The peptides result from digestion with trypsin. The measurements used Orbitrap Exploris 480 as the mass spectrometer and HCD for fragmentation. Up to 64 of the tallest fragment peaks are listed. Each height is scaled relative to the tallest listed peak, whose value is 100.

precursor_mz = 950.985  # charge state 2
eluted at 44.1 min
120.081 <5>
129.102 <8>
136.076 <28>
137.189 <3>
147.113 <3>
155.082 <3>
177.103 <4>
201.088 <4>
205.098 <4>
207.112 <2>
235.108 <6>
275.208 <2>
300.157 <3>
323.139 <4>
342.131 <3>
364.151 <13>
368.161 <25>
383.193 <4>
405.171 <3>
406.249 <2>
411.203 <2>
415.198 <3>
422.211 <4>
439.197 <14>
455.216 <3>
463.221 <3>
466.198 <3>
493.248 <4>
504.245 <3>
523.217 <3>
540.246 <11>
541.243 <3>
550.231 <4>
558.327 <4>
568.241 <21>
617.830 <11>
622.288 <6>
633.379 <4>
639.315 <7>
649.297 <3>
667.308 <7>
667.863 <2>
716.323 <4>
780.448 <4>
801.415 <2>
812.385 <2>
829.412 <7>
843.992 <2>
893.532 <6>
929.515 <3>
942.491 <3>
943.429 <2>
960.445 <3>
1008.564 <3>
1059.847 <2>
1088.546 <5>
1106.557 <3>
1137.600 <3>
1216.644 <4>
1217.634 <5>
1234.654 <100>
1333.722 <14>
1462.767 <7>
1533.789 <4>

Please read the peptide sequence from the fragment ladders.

The precursor is at m/z 950.985, its charge is 2+, and its neutral mass is 1899.955 Da.

Start at 19.018 (water plus a proton) and follow the y series from the C-terminus:
y1 147.113: +128.095 = K
y2 275.208: +128.095 = K
y3 406.249: +131.041 = M
y5 633.379: +227.130 = possibly A + R, or L/I + N, or Q + V (order not shown)
y6 780.448: +147.069 = F
y7 893.532: +113.084 = L/I
y8 1008.564: +115.032 = D
y9 1137.600: +129.036 = E
y10 1234.654: +97.054 = P
y11 1333.722: +99.068 = V
y12 1462.767: +129.045 = E
y13 1533.789: +71.022 = A
Delta (MH+ - last y): 367.17 = an unassigned stretch

Take a proton (1.007) as the start and read the b series from the N-terminus:
b2 205.098: +204.091 = possibly F + G (order not shown)
b3 368.161: +163.063 = Y
b4 439.197: +71.036 = A
b5 568.241: +129.044 = E
b6 667.308: +99.067 = V

Reading, N- to C-terminus: [gap 204.091]YAEVPEDLF[gap 227.130]MKK (unresolved stretches are given as masses). L = Leu or Ile.

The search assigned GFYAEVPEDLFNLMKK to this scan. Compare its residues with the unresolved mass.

Gap 204.091 -> GF (204.090)
Gap 227.130 -> NL (227.127)
Its calculated mass is 1899.944 Da, and the precursor gives 1899.955.

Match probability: 0.99
Matched peaks:
m/z 1234.654: y10+
m/z 136.076: imm. Y
m/z 368.161: b3+
m/z 568.241: b5+
m/z 1333.722: y11+
m/z 439.197: b4+
m/z 364.151: internal YAE
m/z 540.246: a5+
m/z 617.830: y10++
m/z 129.102: y1-H2O+
m/z 1462.767: y12+
m/z 667.308: b6+
m/z 639.315: a6+
m/z 235.108: internal YA
m/z 893.532: y7+
m/z 1217.634: y10-NH3+
m/z 120.081: imm. F
m/z 201.088: internal AE
m/z 1533.789: y13+
m/z 177.103: a2+
m/z 550.231: b5-H2O+
m/z 633.379: y5+
m/z 205.098: b2+
m/z 1216.644: y10-H2O+
m/z 780.448: y6+
m/z 716.323: internal PEDLFN
m/z 1008.564: y8+
m/z 300.157: internal AEV
m/z 147.113: y1+
m/z 1137.600: y9+
m/z 649.297: b6-H2O+
m/z 455.216: internal EVPE
m/z 342.131: internal PED
m/z 463.221: internal YAEV
m/z 207.112: internal YA-CO
m/z 275.208: y2+
m/z 406.249: y3+
m/z 411.203: a4+